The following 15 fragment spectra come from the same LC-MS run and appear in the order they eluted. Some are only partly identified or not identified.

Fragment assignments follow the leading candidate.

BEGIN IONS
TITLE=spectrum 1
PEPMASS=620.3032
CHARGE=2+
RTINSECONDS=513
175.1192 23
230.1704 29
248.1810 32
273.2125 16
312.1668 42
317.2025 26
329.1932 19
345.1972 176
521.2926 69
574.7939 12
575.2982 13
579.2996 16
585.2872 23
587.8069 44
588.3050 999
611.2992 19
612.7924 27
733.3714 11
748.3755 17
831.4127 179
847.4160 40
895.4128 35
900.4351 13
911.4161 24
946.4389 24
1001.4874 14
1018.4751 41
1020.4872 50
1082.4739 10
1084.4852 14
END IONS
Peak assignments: y1+ +R = 175.1192, y3+ +PG = 329.1932, y7+ = 748.3755, y8+ +M[Oxidation] = 895.4128, b1+ +[TMT6plex]-N[Deamidated] = 345.1972, b6+ = 911.4161, y3-NH3+ = 312.1668, y8-CH4SO+ = 831.4127, b5-CH4SO+ = 733.3714, b6-CH4SO+ = 847.4160, b8-CH4SO+ = 1001.4874, a1+ = 317.2025, prec-CH4SO++ = 588.3050, prec-H2O++ = 611.2992, cleaved tag = 230.1704
Best candidate: [TMT6plex]-N[Deamidated]M[Oxidation]FASNPGR (0.99)
Mods: a TMT 6/10/11-plex tag on the N-terminus, deamidation on N1 and oxidation on M2
Monoisotopic mass: 1238.5917 Da
Precursor mass error: +0.1 ppm

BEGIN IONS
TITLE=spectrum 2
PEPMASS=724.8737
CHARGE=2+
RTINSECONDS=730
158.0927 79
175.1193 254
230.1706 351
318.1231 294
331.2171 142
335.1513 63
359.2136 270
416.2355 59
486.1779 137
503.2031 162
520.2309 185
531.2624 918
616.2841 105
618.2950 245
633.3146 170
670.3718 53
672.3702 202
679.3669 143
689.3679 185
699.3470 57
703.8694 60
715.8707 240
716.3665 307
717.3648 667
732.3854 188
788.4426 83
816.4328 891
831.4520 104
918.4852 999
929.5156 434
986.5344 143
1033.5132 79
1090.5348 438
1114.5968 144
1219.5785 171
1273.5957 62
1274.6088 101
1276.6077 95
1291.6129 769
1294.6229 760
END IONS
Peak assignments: y1+ +R = 175.1193, y2+ +C[Carbamidomethyl] = 335.1513, y4+ +GQ = 520.2309, y5+ +I = 633.3146, y6+ +V = 732.3854, y7+ +V = 831.4520, y8+ +S = 918.4852, y9+ +D = 1033.5132, y10+ +G = 1090.5348, b1+ +[TMT6plex]-E = 359.2136, b2+ +G = 416.2355, b3+ +D = 531.2624, b4+ +S = 618.2950, b5+ +V = 717.3648, b6+ +V = 816.4328, b7+ +I = 929.5156, b8+ +G = 986.5344, b9+ +Q = 1114.5968, y1-NH3+ = 158.0927, y2-NH3+ = 318.1231, y4-NH3+ = 503.2031, y5-NH3+ = 616.2841, b5-H2O+ = 699.3470, a1+ = 331.2171, a5+ = 689.3679, a6+ = 788.4426, prec-H2O++ = 715.8707, prec-NH3++ = 716.3665, cleaved tag = 230.1706
Best candidate: [TMT6plex]-EGDSVVIGQC[Carbamidomethyl]R (0.99)
Mods: a TMT 6/10/11-plex tag on the N-terminus and carbamidomethylation on C10
Monoisotopic mass: 1447.7292 Da
Precursor mass error: +2.5 ppm

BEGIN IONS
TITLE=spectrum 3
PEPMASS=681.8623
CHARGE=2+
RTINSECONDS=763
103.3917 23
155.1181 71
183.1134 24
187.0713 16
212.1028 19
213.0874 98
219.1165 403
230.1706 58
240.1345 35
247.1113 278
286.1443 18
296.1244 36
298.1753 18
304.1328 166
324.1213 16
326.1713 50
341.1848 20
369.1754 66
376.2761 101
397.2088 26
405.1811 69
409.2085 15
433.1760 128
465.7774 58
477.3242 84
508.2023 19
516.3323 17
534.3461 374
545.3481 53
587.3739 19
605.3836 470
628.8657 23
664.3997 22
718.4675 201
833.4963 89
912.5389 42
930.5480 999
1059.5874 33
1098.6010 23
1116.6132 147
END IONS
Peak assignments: y1+ +K[TMT6plex] = 376.2761, y2+ +T = 477.3242, y3+ +G = 534.3461, y4+ +A = 605.3836, y5+ +I = 718.4675, y6+ +D = 833.4963, y7+ +P = 930.5480, y7++ = 465.7774, y8+ +E = 1059.5874, y9+ +G = 1116.6132, b2+ +M[Oxidation]V = 247.1113, b3+ +G = 304.1328, b4+ +E = 433.1760, y3-H2O+ = 516.3323, y4-H2O+ = 587.3739, y7-H2O+ = 912.5389, y9-H2O+ = 1098.6010, b2-CH4SO+ = 183.1134, b3-CH4SO+ = 240.1345, b4-CH4SO+ = 369.1754, a2+ = 219.1165, a4+ = 405.1811, internal GE = 187.0713, internal PD = 213.0874, internal PDI = 326.1713, internal PDIA = 397.2088, cleaved tag = 230.1706
Best candidate: M[Oxidation]VGEPDIAGTK[TMT6plex] (0.99)
Mods: oxidation on M1 and a TMT 6/10/11-plex tag on K11
Monoisotopic mass: 1361.7064 Da
Precursor mass error: +2.7 ppm

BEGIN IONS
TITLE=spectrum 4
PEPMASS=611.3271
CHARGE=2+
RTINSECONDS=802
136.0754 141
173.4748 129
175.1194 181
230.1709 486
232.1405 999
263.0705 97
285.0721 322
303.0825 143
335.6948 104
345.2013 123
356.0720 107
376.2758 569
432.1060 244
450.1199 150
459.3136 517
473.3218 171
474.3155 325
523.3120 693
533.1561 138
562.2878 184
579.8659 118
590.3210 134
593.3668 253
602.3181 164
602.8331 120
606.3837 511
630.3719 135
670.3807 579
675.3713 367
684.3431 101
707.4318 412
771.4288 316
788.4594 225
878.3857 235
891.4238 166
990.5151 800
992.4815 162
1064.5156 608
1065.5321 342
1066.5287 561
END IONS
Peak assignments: y1+ +R = 175.1194, y2+ +G = 232.1405, b3+ +[TMT6plex]-TC[Carbamidomethyl]A = 562.2878, b4+ +I = 675.3713, b5+ +L = 788.4594, b7+ +SN[Deamidated] = 990.5151, prec-H2O++ = 602.3181, cleaved tag = 230.1709
Best candidate: [TMT6plex]-TC[Carbamidomethyl]AILSN[Deamidated]GR (0.99)
Mods: a TMT 6/10/11-plex tag on the N-terminus, carbamidomethylation on C2 and deamidation on N7
Monoisotopic mass: 1220.6386 Da
Precursor mass error: +0.8 ppm

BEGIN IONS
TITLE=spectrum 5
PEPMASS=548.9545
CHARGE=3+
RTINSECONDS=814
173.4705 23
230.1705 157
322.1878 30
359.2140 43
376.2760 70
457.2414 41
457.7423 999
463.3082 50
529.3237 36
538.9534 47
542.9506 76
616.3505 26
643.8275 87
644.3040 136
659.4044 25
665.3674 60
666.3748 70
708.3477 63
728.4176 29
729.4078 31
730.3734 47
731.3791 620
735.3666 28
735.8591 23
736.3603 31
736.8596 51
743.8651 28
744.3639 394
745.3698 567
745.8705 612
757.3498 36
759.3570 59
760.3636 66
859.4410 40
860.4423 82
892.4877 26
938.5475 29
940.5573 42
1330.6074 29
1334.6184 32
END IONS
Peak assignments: y1+ +K[TMT6plex] = 376.2760, y2+ +S = 463.3082, y7++ = 457.7423, y11++ = 643.8275, b1+ +[TMT6plex]-E = 359.2140, b3+ +GL = 529.3237, b4+ +S = 616.3505, b5+ +D = 731.3791, b7+ +AG = 859.4410, prec-H2O+++ = 542.9506, cleaved tag = 230.1705
Best candidate: [TMT6plex]-EGLSDAGVDSSK[TMT6plex] + a sodium ion in place of a proton (+21.982 Da) (site open) (0.90)

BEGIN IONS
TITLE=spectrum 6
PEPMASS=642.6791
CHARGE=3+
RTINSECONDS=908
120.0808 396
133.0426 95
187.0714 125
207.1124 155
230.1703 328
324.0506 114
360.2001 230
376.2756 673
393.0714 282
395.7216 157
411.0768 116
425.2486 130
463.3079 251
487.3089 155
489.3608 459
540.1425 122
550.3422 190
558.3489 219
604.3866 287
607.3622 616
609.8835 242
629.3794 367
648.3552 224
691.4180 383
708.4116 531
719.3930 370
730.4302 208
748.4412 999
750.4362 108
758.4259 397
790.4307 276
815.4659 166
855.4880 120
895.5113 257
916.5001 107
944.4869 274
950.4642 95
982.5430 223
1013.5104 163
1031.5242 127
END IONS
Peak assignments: y1+ +K[TMT6plex] = 376.2756, y2+ +L = 489.3608, y3+ +D = 604.3866, y4+ +S = 691.4180, y5+ +G = 748.4412, y6+ +F = 895.5113, y7+ +S = 982.5430, b2+ +K[TMT6plex]E = 487.3089, b3+ +A = 558.3489, b4+ +A = 629.3794, b5+ +E = 758.4259, b7+ +GE = 944.4869, b8+ +S = 1031.5242, y5-H2O+ = 730.4302, b8-H2O+ = 1013.5104, a7+ = 916.5001, internal EG = 187.0714, immonium F = 120.0808, cleaved tag = 230.1703
Best candidate: K[TMT6plex]EAAEGESFGSDLK[TMT6plex] (0.98)
Mods: a TMT 6/10/11-plex tag on K1 and a TMT 6/10/11-plex tag on K14
Monoisotopic mass: 1925.0148 Da
Precursor mass error: +0.4 ppm

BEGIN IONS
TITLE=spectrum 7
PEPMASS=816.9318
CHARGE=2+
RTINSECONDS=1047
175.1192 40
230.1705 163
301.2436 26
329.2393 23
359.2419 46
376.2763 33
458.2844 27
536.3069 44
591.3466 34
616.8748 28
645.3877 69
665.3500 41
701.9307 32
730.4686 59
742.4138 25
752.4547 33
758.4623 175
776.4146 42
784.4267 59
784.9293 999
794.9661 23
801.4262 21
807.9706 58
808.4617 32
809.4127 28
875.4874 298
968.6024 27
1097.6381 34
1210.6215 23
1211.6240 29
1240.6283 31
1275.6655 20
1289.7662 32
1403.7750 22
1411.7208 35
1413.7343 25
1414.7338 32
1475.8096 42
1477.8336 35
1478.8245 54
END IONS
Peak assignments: y1+ +R = 175.1192, y3+ +AL = 359.2419, y8+ = 801.4262, b1+ +[TMT6plex]-V = 329.2393, b2+ +E = 458.2844, y12-CH4SO+ = 1240.6283, a1+ = 301.2436, cleaved tag = 230.1705
Best candidate: [TMT6plex]-VEM[Oxidation]VQGAAQDALR (0.55)

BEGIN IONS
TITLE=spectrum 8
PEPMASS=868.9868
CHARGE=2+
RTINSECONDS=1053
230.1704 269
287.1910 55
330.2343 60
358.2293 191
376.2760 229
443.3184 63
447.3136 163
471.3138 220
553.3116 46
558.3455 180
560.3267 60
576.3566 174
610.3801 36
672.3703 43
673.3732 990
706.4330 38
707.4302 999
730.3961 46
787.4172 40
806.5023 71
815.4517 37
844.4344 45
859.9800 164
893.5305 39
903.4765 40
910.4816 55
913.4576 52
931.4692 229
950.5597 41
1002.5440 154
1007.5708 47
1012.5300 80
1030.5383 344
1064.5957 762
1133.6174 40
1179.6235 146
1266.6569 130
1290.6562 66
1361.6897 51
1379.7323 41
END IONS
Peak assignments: y1+ +K[TMT6plex] = 376.2760, y2+ +A = 447.3136, y3+ +Y = 610.3801, y4+ +P = 707.4302, y5+ +V = 806.5023, y6+ +S = 893.5305, y7+ +G = 950.5597, y8+ +G = 1007.5708, y9+ +G = 1064.5957, y10+ +N[Deamidated] = 1179.6235, y11+ +S = 1266.6569, y12+ +L = 1379.7323, b1+ +[TMT6plex]-G = 287.1910, b2+ +A = 358.2293, b3+ +L = 471.3138, b4+ +S = 558.3455, b5+ +N[Deamidated] = 673.3732, b6+ +G = 730.3961, b7+ +G = 787.4172, b8+ +G = 844.4344, b9+ +S = 931.4692, b10+ +V = 1030.5383, b12+ +PY = 1290.6562, b13+ +A = 1361.6897, b9-H2O+ = 913.4576, b10-H2O+ = 1012.5300, a2+ = 330.2343, a3+ = 443.3184, a9+ = 903.4765, a10+ = 1002.5440, prec-H2O++ = 859.9800, cleaved tag = 230.1704
Best candidate: [TMT6plex]-GALSN[Deamidated]GGGSVPYAK[TMT6plex] (0.99)
Mods: a TMT 6/10/11-plex tag on the N-terminus, deamidation on N5 and a TMT 6/10/11-plex tag on K14
Monoisotopic mass: 1735.9510 Da
Precursor mass error: +4.6 ppm

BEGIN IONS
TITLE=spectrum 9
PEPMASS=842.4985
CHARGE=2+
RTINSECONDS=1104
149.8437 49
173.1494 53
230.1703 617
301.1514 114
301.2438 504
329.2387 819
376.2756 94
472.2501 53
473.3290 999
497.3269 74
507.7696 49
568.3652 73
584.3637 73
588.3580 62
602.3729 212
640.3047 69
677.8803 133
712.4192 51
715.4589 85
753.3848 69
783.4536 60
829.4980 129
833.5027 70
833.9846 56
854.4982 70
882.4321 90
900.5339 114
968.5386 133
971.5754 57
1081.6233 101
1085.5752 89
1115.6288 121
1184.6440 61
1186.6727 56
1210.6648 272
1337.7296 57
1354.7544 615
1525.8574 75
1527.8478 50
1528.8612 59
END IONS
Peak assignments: y1+ +K[TMT6plex] = 376.2756, y2+ +P = 473.3290, y3+ +Q[Deamidated] = 602.3729, y4+ +I = 715.4589, y5+ +N = 829.4980, y6+ +A = 900.5339, y7+ +A = 971.5754, y9+ +GS = 1115.6288, y10+ +A = 1186.6727, y12+ +PA = 1354.7544, y12++ = 677.8803, b1+ +[TMT6plex]-V = 329.2387, b3+ +PA = 497.3269, b4+ +A = 568.3652, b6+ +GS = 712.4192, b7+ +A = 783.4536, b8+ +A = 854.4982, b9+ +N = 968.5386, b10+ +I = 1081.6233, b11+ +Q[Deamidated] = 1210.6648, y3-H2O+ = 584.3637, y12-NH3+ = 1337.7296, a1+ = 301.2438, cleaved tag = 230.1703
Best candidate: [TMT6plex]-VPAAGSAANIQ[Deamidated]PK[TMT6plex] picked at isotope +1 (0.90)
Mods: a TMT 6/10/11-plex tag on the N-terminus, deamidation on Q11 and a TMT 6/10/11-plex tag on K13
Monoisotopic mass: 1681.9769 Da

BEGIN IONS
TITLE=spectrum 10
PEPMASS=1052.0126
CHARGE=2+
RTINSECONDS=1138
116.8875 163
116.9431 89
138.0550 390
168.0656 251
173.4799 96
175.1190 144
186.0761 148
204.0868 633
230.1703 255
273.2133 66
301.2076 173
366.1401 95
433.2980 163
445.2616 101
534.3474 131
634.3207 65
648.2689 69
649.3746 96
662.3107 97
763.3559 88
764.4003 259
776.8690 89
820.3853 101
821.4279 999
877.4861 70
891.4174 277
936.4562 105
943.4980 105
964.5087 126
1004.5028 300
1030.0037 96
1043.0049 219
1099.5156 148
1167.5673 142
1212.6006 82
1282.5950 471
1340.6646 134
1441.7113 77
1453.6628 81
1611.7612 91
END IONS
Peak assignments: y1+ +R = 175.1190, y6+ = 764.4003, y7+ +G = 821.4279, y8+ +N[Deamidated] = 936.4562, y9+ +Y = 1099.5156, y10+ +L = 1212.6006, y12+ +GA = 1340.6646, y13+ +T = 1441.7113, b1+ +[TMT6plex]-A = 301.2076, b3+ +GS = 445.2616, b5+ +GC[Carbamidomethyl] = 662.3107, b6+ +T = 763.3559, b7+ +G = 820.3853, b8+ +A = 891.4174, b9+ +L = 1004.5028, b10+ +Y = 1167.5673, b11+ +N[Deamidated] = 1282.5950, b13+ +GN = 1453.6628, a1+ = 273.2133, a5+ = 634.3207, prec-H2O++ = 1043.0049, cleaved tag = 230.1703
Best candidate: [TMT6plex]-AGSGC[Carbamidomethyl]TGALYN[Deamidated]GNVNVYR (0.99)
Mods: a TMT 6/10/11-plex tag on the N-terminus, carbamidomethylation on C5 and deamidation on N11
Monoisotopic mass: 2102.0054 Da
Precursor mass error: +2.5 ppm

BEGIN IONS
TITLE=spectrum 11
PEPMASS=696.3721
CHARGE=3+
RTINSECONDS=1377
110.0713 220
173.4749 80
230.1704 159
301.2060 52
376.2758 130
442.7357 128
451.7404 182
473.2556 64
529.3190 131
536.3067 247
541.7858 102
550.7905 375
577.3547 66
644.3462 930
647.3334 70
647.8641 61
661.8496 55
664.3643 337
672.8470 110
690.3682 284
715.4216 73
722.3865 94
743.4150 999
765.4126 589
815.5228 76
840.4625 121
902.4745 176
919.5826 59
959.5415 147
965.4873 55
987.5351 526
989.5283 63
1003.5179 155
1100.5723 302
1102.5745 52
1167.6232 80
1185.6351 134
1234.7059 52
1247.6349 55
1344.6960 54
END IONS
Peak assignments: y1+ +K[TMT6plex] = 376.2758, y2+ +C[Carbamidomethyl] = 536.3067, y3+ +Q = 664.3643, y4+ +T = 765.4126, y5+ +H = 902.4745, y5++ = 451.7404, y6+ +T = 1003.5179, y7+ +P = 1100.5723, y7++ = 550.7905, y8+ +F = 1247.6349, y9+ +P = 1344.6960, y9++ = 672.8470, y10++ +V = 722.3865, b1+ +[TMT6plex]-A = 301.2060, b3+ +LD = 529.3190, b4+ +D = 644.3462, b5+ +V = 743.4150, b6+ +P = 840.4625, b7+ +F = 987.5351, b9+ +PT = 1185.6351, b10++ +H = 661.8496, y3-NH3+ = 647.3334, y5-H2O++ = 442.7357, y7-H2O++ = 541.7858, b9-H2O+ = 1167.6232, a5+ = 715.4216, a7+ = 959.5415, prec-H2O+++ = 690.3682, immonium H = 110.0713, cleaved tag = 230.1704
Best candidate: [TMT6plex]-ALDDVPFPTHTQC[Carbamidomethyl]K[TMT6plex] (0.99)
Mods: a TMT 6/10/11-plex tag on the N-terminus, carbamidomethylation on C13 and a TMT 6/10/11-plex tag on K14
Monoisotopic mass: 2086.0923 Da
Precursor mass error: +1.0 ppm

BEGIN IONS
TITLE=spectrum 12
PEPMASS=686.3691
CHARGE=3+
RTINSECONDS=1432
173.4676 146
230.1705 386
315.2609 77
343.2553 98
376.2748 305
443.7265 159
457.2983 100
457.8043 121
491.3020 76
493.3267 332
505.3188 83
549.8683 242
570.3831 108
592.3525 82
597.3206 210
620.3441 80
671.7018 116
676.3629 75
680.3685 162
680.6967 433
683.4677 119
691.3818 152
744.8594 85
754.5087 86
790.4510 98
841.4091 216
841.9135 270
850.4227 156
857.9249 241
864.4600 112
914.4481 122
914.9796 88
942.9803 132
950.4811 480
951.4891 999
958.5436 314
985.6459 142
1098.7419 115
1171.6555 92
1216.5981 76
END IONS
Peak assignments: y1+ +K[TMT6plex] = 376.2748, y2+ +D = 491.3020, y3+ +T = 592.3525, y6+ +SAN = 864.4600, y14++ = 857.9249, b1+ +[TMT6plex]-I = 343.2553, b2+ +N = 457.2983, b3+ +I = 570.3831, b4+ +L = 683.4677, b5+ +A = 754.5087, a1+ = 315.2609, prec-H2O+++ = 680.3685, prec-NH3+++ = 680.6967, cleaved tag = 230.1705
Best candidate: [TMT6plex]-INILASNTDSANTDK[TMT6plex], carrying a sodium ion in place of a proton (+21.982 Da) at an undetermined site (0.90)

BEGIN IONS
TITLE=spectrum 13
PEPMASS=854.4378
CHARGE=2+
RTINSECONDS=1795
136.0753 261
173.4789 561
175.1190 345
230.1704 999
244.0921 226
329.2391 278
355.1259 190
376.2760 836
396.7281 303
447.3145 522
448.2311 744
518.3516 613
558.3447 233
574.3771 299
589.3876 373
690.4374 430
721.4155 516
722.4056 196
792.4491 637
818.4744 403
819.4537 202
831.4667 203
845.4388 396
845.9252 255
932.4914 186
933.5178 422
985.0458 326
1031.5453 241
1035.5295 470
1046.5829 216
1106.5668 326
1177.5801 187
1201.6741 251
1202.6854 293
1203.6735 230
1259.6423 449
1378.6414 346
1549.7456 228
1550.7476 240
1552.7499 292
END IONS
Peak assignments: y1+ +R = 175.1190, y3+ +SW = 448.2311, y10+ = 1177.5801, y12+ +SN = 1378.6414, b1+ +[TMT6plex]-V = 329.2391, b6+ = 831.4667, b8+ +AE = 1031.5453, b10+ +ID = 1259.6423, prec-NH3++ = 845.4388, cleaved tag = 230.1704
Best candidate: [TMT6plex]-VSNGPFAEIDSWR picked at isotope +1 (0.99)
Mods: a TMT 6/10/11-plex tag on the N-terminus
Monoisotopic mass: 1705.8627 Da

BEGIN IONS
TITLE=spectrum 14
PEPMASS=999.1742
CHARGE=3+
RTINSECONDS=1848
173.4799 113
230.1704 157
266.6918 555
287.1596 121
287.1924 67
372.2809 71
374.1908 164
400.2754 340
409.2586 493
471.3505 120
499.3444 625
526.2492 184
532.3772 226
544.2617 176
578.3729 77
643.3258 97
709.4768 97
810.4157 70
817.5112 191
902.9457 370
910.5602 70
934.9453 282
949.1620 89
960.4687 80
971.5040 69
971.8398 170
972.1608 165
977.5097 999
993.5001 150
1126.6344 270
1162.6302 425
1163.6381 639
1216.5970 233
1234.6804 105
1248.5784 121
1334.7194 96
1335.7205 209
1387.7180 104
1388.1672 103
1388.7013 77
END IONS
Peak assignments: y2+ +K[TMT6plex]R = 532.3772, y2++ = 266.6918, y5+ +GLD = 817.5112, y5++ = 409.2586, y14++ = 934.9453, y20++ = 1248.5784, b1+ +[TMT6plex]-G = 287.1924, b2+ +L = 400.2754, b3+ +V = 499.3444, b5+ +PL = 709.4768, b7+ +SN = 910.5602, b9+ +TN[Deamidated] = 1126.6344, y14-CH4SO++ = 902.9457, y20-CH4SO++ = 1216.5970, a2+ = 372.2809, a3+ = 471.3505, prec-CH4SO+++ = 977.5097, cleaved tag = 230.1704
Best candidate: [TMT6plex]-GLVPLSNTN[Deamidated]GESWC[Carbamidomethyl]M[Oxidation]GLDGLDK[TMT6plex]R picked at isotope +1 (0.65)

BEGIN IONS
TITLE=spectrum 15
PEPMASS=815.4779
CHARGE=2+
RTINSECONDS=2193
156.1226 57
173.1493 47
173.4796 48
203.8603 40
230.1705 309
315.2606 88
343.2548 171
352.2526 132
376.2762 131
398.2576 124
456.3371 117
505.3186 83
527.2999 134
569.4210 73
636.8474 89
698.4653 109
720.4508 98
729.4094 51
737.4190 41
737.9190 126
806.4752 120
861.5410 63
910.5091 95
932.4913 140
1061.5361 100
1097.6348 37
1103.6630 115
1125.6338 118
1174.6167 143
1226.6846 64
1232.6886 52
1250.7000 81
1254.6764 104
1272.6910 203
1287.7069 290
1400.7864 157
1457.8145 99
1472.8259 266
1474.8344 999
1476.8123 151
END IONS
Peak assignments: y1+ +K[TMT6plex] = 376.2762, y2+ +E[Cation:Na] = 527.2999, y5+ +YLE = 932.4913, y6+ +E = 1061.5361, y7+ +L = 1174.6167, y8+ +L = 1287.7069, b1+ +[TMT6plex]-L = 343.2548, b2+ +L = 456.3371, b3+ +L = 569.4210, b4+ +E = 698.4653, b7+ +YLE = 1103.6630, b8+ +E[Cation:Na] = 1254.6764, a1+ = 315.2606, a8+ = 1226.6846, prec-H2O++ = 806.4752, cleaved tag = 230.1705
Best candidate: [TMT6plex]-LLLEYLEEK[TMT6plex] plus a sodium ion in place of a proton (+21.982 Da), site not determined (0.90)

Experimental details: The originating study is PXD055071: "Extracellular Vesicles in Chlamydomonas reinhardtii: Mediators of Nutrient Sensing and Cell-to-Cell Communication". Sampled organism(s): Chlamydomonas reinhardtii. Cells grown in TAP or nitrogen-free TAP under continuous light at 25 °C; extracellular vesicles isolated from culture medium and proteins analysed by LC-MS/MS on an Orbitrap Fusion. Recorded for this sample: material: extracellular vesicles from culture medium. enzyme=trypsin. Spectra were acquired by HCD fragmentation; the instrument was Orbitrap Fusion.